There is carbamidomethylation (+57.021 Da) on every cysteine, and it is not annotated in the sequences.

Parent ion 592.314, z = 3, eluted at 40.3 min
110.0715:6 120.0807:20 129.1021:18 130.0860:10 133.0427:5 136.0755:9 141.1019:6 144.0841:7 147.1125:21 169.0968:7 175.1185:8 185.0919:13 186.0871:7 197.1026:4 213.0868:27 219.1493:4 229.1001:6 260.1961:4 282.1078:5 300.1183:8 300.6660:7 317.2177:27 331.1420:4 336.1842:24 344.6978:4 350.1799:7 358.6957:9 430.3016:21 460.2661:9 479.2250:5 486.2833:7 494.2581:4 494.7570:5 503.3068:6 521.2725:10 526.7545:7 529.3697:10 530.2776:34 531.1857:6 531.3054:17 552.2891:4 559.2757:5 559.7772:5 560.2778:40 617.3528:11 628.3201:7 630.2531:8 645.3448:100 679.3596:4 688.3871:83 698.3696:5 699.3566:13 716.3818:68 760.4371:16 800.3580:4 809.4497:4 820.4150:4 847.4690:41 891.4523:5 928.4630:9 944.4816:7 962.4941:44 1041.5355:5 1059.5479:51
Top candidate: GRVFANAPDSACVIGLK (99%)
Modified residues: only the fixed ones
Chemical formula: C77H127N23O23S
Calculated mass: 1773.9196 Da
Bond coverage: 12 of 16
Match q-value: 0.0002
Protein's organism: Homo sapiens
Measured neutral mass: 1773.920 Da
Order not fixed by the main ion series: G1-F4, A11-C12
Marked peaks: 120.0807 immonium F | 129.1021 y1-H2O+ | 130.0860 y1-NH3+ | 133.0427 immonium C(cam) | 141.1019 int. AP-CO | 147.1125 y1+ | 169.0968 int. AP | 185.0919 int. PD-CO | 186.0871 int. AN | 197.1026 b2-NH3+ | 213.0868 int. PD | 260.1961 y2+ | 282.1078 int. PDS-H2O | 300.1183 int. PDS | 317.2177 y3+ | 331.1420 int. ACV | 350.1799 b7-NH3++ | 358.6957 b7++ | 430.3016 y4+ | 460.2661 b4+ | 503.3068 a5+ | 521.2725 y10-H2O++ | 529.3697 y5+ | 530.2776 y10++ | 531.1857 int. PDSAC | 531.3054 b5+ | 617.3528 a6+ | 628.3201 b6-NH3+ | 630.2531 int. PDSACV | 645.3448 b6+ | 688.3871 a7+ | 698.3696 b7-H2O+ | 699.3566 b7-NH3+ | 716.3818 b7+ | 760.4371 y7+ | 847.4690 y8+ | 928.4630 b9+ | 944.4816 y9-H2O+ | 962.4941 y9+ | 1041.5355 y10-H2O+ | 1059.5479 y10+

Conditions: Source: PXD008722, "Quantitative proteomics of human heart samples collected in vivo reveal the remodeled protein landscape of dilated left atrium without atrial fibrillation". Sample: Homo sapiens. Sample conditions: material: right atrium biopsy; clinical group: mitral valve regurgitation; fraction: 1. Digestion of the proteins employed trypsin. Mass spectrometer: Q Exactive. Fragmentation method: HCD.